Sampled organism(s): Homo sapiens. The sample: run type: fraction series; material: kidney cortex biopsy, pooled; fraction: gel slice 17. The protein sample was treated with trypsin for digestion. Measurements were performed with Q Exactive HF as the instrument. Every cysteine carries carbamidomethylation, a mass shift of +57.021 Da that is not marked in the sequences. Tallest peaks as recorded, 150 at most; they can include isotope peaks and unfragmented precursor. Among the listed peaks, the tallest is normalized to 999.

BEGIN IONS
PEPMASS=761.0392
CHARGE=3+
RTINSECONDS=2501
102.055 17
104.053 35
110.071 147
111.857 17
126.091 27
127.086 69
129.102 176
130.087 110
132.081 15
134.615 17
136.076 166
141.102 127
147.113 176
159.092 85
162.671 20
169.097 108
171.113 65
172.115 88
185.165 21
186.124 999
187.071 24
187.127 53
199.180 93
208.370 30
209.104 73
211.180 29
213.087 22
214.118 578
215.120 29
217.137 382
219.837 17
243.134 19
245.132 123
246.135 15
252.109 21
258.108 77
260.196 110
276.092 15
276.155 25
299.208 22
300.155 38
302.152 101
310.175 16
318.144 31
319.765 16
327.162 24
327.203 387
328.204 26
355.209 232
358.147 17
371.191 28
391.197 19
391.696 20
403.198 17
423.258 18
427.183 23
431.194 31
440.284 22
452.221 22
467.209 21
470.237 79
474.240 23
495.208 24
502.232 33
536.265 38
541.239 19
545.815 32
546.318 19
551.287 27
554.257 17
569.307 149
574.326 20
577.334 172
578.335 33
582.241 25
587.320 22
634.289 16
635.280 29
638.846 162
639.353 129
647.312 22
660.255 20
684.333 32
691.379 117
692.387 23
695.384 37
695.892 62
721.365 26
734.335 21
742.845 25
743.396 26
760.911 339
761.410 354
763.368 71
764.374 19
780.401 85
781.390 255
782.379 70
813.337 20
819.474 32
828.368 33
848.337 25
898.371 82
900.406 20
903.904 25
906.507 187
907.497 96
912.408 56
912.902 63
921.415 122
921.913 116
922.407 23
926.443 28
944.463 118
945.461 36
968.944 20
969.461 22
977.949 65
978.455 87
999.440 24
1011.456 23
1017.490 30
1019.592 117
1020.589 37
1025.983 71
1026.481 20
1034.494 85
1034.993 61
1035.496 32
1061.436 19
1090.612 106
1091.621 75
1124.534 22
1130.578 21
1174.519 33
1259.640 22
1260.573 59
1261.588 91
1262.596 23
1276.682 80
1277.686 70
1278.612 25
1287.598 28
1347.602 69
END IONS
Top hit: NVIIWGNHSSTQYPDVN(deam)HAK, 99%
Modified residues: deamidation on N17
Monoisotopic mass: 2280.0923 Da
Mass error: +1.5 ppm
Explained intensity: 51%
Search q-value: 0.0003
Source protein: Malate dehydrogenase, cytoplasmic (MDH1, P40925)
Protein positions: 180-199
Measured neutral mass: 2280.096 Da
Matched peaks: 186.12 a2, 214.12 b2, 327.20 b3, 781.39 y7, 355.21 y3, 147.11 y1, 129.10 y1-H2O, 136.08 imm. Y, 569.31 y5, 110.07 imm. H, 921.42 y16^2+, 944.46 y8, 921.91 y16^2+ isotope, 130.09 y1-NH3, 978.46 y17^2+ isotope, 1034.49 y18^2+, 159.09 imm. W, 780.40 b7-NH3, 470.24 y4, 209.10 internal-HA, 763.37 y7-H2O, 1025.98 y18-NH3^2+, 1347.60 y12, 977.95 y17^2+, 912.90 y16-H2O^2+ isotope, 1034.99 y18^2+ isotope, 1260.57 y11, 912.41 y16-H2O^2+, 187.13 a2 isotope, 945.46 y8 isotope, 828.37 y15^2+, 1035.50 y18^2+ 2nd isotope, 684.33 y6, 215.12 b2 isotope, 635.28 internal-PDVN(deam)HA, 926.44 y8-H2O, 328.20 b3 isotope, 742.85 y13^2+, 495.21 internal-WGNH, 922.41 y16^2+ 2nd isotope, 427.18 internal-PDVN(deam), 299.21 a3, 440.28 b4, 969.46 y17-NH3^2+, 213.09 internal-PD, 252.11 internal-NH, 734.34 y13-NH3^2+, 968.94 y17-H2O^2+, 1026.48 y18-NH3^2+ isotope, 764.37 y7-H2O isotope, 391.20 y7^2+, 423.26 b4-NH3, 310.18 b3-NH3